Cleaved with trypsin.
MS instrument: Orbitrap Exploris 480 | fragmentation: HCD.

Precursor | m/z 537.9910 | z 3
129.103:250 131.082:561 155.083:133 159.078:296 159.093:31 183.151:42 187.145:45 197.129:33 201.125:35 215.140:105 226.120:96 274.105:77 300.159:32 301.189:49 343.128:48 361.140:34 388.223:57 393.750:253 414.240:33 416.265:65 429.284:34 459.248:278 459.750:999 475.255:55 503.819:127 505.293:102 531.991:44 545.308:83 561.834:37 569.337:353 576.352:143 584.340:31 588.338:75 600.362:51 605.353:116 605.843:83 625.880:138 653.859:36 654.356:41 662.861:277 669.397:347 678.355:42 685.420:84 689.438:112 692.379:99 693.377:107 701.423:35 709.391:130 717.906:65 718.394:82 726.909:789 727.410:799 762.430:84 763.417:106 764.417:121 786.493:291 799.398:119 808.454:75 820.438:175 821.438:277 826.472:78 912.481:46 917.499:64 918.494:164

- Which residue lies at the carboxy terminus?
  K, lysine.

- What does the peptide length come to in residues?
  Its length is 15 residues.

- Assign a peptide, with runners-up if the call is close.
  ELGLKGEVPLFKGPK, probability 99%

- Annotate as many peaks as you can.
  b_7: 727.410
y_7: 786.493
y_7++: 393.750
y_1-H2O: 129.103
y_5: 576.352
b_7-H2O: 709.391
y_6: 689.438
a_2: 215.140
y_13++: 685.420
b_8: 826.472
b_8-H2O: 808.454
y_11++: 600.362
y_3: 301.189
precursor-H2O+++: 531.991
y_4: 429.284
internal KGEV: 414.240
b_3: 300.159
Apparently also in the isolation window: RIDPTTDLLISPGSK, 3+, precursor 538.31. Ions: y_4 388.223, y_5 475.255, y_6 588.338, y_7 701.423, b_7 799.398, b_8 912.481